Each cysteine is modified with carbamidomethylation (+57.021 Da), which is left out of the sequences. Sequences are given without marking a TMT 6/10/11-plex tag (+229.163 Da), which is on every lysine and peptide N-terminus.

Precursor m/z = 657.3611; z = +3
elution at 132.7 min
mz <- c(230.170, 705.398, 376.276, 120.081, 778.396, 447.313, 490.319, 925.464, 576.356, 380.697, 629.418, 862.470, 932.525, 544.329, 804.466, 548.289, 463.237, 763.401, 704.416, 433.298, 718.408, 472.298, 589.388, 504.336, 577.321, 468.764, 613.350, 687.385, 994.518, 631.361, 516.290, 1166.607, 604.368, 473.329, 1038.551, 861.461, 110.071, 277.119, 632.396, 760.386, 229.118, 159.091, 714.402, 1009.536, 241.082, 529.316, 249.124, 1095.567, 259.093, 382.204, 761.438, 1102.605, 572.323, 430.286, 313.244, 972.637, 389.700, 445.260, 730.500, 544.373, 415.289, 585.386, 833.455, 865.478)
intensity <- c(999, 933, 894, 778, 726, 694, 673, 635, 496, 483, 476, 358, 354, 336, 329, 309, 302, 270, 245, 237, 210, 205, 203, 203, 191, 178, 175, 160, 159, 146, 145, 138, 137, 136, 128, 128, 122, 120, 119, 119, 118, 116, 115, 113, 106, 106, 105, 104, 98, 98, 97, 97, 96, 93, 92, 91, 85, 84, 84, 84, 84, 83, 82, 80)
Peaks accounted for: 376.276 y1, 447.313 y2, 576.356 y3, 705.398 y4, 804.466 y5, 932.525 y7, 445.260 b2, 544.329 b3, 631.361 b4, 778.396 b5, 925.464 b6, 1038.551 b7, 1095.567 b8, 1166.607 b9, 430.286 y2-NH3, 687.385 y4-H2O, 613.350 b4-H2O, 714.402 b5-CH4SO, 760.386 b5-H2O, 861.461 b6-CH4SO, 1102.605 b9-CH4SO, 229.118 VE internal, 241.082 EE-H2O internal, 259.093 EE internal, 120.081 imm. F, 230.170 cleaved tag
Proposed peptide: QSVSM[Oxidation]FLGAVEEAK
Estimated probability: 0.99
Modifications: oxidation on M5
Molecular formula: C81[13C]8H146N18[15N]2O27S
Theoretical neutral mass: 1969.0596 Da
Precursor error: +0.9 ppm
Intensity explained: 56%
Residues the ladder does not order: Q1-S2

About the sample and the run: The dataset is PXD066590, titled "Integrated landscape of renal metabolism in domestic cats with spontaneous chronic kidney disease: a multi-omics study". Organism of origin: Felis catus. Recorded for this sample: material: kidney medulla. Peptides were produced with trypsin as the protease. Run on Orbitrap Fusion Lumos.